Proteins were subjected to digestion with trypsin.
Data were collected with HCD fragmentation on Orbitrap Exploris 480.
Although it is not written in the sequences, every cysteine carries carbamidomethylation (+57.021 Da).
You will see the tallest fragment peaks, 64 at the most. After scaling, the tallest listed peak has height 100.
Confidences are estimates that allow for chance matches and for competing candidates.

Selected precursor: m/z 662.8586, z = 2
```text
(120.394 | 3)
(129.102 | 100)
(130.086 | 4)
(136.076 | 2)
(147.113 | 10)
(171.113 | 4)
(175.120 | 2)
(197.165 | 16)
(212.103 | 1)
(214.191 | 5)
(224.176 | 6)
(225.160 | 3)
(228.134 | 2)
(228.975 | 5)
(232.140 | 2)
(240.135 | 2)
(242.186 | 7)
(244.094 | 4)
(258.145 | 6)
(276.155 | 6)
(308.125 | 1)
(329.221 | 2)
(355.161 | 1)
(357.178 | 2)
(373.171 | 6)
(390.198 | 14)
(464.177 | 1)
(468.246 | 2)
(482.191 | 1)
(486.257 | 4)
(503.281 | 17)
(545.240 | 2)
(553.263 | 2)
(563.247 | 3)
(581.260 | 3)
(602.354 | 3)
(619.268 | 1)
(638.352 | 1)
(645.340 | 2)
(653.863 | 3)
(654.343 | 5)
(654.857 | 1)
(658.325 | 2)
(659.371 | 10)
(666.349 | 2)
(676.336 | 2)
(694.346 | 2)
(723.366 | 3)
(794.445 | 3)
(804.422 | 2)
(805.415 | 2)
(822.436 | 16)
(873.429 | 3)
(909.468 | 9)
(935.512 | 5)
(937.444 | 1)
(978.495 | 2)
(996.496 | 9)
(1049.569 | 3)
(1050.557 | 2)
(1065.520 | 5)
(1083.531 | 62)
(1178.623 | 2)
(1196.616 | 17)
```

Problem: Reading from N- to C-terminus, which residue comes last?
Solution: Lysine (K).

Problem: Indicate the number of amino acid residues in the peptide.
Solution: It has 12 residues.

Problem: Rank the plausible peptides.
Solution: KISSSYGVLNEK [high]

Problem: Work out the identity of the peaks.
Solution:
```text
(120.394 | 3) [n/a]
(129.102 | 100) [y1-H2O]
(130.086 | 4) [y1-NH3]
(136.076 | 2) [imm(Y)]
(147.113 | 10) [y1]
(171.113 | 4) [n/a]
(175.120 | 2) [n/a]
(197.165 | 16) [n/a]
(212.103 | 1) [n/a]
(214.191 | 5) [a2]
(224.176 | 6) [b2-H2O]
(225.160 | 3) [b2-NH3]
(228.134 | 2) [int. LN]
(228.975 | 5) [n/a]
(232.140 | 2) [n/a]
(240.135 | 2) [n/a]
(242.186 | 7) [b2]
(244.094 | 4) [int. NE]
(258.145 | 6) [y2-H2O]
(276.155 | 6) [y2]
(308.125 | 1) [int. SYG]
(329.221 | 2) [b3]
(355.161 | 1) [n/a]
(357.178 | 2) [int. LNE]
(373.171 | 6) [y3-NH3]
(390.198 | 14) [y3]
(464.177 | 1) [n/a]
(468.246 | 2) [n/a]
(482.191 | 1) [n/a]
(486.257 | 4) [b5-NH3]
(503.281 | 17) [b5]
(545.240 | 2) [n/a]
(553.263 | 2) [n/a]
(563.247 | 3) [n/a]
(581.260 | 3) [n/a]
(602.354 | 3) [y5]
(619.268 | 1) [n/a]
(638.352 | 1) [a6]
(645.340 | 2) [n/a]
(653.863 | 3) [p-H2O++]
(654.343 | 5) [p-NH3++]
(654.857 | 1) [n/a]
(658.325 | 2) [n/a]
(659.371 | 10) [y6]
(666.349 | 2) [b6]
(676.336 | 2) [n/a]
(694.346 | 2) [n/a]
(723.366 | 3) [b7]
(794.445 | 3) [a8]
(804.422 | 2) [b8-H2O]
(805.415 | 2) [b8-NH3]
(822.436 | 16) [b8]
(873.429 | 3) [n/a]
(909.468 | 9) [y8]
(935.512 | 5) [b9]
(937.444 | 1) [n/a]
(978.495 | 2) [y9-H2O]
(996.496 | 9) [y9]
(1049.569 | 3) [b10]
(1050.557 | 2) [n/a]
(1065.520 | 5) [y10-H2O]
(1083.531 | 62) [y10]
(1178.623 | 2) [b11]
(1196.616 | 17) [y11]
```

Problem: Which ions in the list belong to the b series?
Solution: b2, b3, b5, b6, b7, b8, b9, b10 and b11.

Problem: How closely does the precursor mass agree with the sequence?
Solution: Compared with the calculated m/z (662.8590), the error amounts to -0.6 ppm.